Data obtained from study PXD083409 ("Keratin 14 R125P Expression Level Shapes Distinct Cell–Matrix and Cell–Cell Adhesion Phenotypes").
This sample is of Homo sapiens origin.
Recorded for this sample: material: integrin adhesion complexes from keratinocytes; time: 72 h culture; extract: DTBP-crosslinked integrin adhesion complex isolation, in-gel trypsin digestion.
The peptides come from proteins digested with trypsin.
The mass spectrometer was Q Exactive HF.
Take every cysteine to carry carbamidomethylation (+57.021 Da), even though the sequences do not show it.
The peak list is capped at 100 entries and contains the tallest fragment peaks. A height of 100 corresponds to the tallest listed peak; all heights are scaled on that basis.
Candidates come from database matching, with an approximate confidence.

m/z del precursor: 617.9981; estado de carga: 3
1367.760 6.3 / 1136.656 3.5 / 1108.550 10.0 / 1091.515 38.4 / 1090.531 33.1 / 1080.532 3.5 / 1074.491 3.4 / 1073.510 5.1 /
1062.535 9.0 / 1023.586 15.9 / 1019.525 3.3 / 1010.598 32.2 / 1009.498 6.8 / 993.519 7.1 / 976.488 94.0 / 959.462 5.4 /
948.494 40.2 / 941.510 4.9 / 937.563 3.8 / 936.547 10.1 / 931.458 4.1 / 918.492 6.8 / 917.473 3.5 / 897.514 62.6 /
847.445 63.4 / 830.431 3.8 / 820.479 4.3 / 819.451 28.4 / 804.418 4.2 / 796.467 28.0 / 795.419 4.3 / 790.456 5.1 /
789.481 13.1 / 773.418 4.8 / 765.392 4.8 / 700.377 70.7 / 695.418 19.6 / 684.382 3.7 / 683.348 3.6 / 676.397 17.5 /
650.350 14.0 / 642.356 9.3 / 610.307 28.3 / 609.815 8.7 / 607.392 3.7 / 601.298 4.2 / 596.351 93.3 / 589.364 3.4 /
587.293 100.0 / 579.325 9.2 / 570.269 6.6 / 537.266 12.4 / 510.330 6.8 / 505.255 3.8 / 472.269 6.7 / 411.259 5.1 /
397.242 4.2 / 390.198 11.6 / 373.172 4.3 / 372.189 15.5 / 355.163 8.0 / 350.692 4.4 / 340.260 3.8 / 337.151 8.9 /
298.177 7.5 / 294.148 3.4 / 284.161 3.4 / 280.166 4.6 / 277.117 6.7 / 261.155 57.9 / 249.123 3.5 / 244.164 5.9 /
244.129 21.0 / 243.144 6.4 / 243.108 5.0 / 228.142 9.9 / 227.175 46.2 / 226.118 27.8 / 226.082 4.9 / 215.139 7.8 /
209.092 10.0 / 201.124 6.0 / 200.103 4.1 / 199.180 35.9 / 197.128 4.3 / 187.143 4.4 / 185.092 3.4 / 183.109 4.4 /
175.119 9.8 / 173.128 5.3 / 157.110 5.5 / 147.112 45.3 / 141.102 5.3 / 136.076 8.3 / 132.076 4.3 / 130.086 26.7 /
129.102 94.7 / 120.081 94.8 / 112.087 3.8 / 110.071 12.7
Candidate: INQESGSLSFLSNSLKK
Match confidence: highly likely, 90%
PTMs: none
Share of listed intensity explained: 20%
Bonds covered: 8 of 16
From protein: Chondroitin sulfate synthase 1 (CHSY1, Q86X52)
Protein positions: 497-513
Taxon: Homo sapiens
Precursor neutral mass: 1850.972 Da
Order not shown by the fragments: I1-E4, S5-S7, N13-K16
Fragment annotation:
120.081,Imm-F
129.102,y1-H2O
147.112,y1
130.086,y1-NH3
676.397,y6
1023.586,y9
789.481,y7
936.547,y8
1367.760,y13
804.418,y15-NH3^2
684.382,y13^2
1136.656,y10
589.364,y5